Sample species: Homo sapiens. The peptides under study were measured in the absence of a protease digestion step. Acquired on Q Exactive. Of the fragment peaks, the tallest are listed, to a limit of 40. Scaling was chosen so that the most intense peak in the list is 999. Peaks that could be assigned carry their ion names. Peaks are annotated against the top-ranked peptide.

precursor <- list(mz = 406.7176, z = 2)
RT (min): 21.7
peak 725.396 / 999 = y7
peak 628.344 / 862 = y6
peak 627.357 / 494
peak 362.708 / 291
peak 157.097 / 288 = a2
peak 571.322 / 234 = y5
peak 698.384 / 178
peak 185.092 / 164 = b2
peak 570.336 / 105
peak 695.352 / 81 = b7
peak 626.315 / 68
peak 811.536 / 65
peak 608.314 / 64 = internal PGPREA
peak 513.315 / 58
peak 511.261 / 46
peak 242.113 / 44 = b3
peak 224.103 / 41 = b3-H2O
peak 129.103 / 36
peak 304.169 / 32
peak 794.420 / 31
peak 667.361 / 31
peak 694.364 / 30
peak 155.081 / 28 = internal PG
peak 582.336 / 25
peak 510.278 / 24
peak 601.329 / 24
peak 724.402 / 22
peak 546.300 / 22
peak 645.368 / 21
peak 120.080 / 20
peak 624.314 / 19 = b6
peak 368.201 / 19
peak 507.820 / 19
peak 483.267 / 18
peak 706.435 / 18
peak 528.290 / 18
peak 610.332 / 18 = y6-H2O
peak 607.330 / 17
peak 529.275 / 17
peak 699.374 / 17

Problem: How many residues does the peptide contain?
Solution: A total of 8 residues.

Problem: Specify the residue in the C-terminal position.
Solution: It is valine (V).

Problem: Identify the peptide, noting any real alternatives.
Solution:
1. SPGPREAV (confidence 98%)
Apparently also in the isolation window: SPGGPRAAV, 2+, precursor 406.22. Ions: y5 513.315, y6 570.336, y7 627.357, b8 694.364